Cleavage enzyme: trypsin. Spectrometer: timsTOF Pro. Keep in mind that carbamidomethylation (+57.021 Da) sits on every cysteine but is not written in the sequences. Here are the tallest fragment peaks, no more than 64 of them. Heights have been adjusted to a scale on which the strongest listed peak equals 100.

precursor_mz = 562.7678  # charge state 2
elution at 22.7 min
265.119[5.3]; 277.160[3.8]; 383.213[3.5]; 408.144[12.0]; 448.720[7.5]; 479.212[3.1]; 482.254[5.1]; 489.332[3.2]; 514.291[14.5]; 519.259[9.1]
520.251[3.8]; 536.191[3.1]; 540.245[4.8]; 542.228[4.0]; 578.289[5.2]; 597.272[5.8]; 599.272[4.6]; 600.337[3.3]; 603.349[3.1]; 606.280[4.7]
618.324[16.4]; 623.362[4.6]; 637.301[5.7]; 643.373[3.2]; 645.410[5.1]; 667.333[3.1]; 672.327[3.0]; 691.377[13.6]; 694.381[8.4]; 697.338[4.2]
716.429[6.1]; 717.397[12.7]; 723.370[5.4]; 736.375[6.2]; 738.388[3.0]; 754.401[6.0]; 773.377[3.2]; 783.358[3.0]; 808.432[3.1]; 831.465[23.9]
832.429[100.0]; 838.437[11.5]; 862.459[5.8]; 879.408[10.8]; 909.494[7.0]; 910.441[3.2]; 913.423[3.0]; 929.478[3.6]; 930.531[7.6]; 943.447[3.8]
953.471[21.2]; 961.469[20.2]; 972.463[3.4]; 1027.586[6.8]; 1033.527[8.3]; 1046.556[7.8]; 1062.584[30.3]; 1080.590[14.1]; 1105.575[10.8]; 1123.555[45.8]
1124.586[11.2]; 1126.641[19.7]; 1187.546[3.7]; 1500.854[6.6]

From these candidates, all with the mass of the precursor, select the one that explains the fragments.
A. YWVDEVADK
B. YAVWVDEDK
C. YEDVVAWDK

YEDVVAWDK, candidate C.

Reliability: high
Explained peaks: 519.259 y4 | 618.324 y5 | 717.397 y6 | 832.429 y7 | 961.469 y8 | 408.144 b3 | 606.280 b5 | 265.119 a2 | 578.289 a5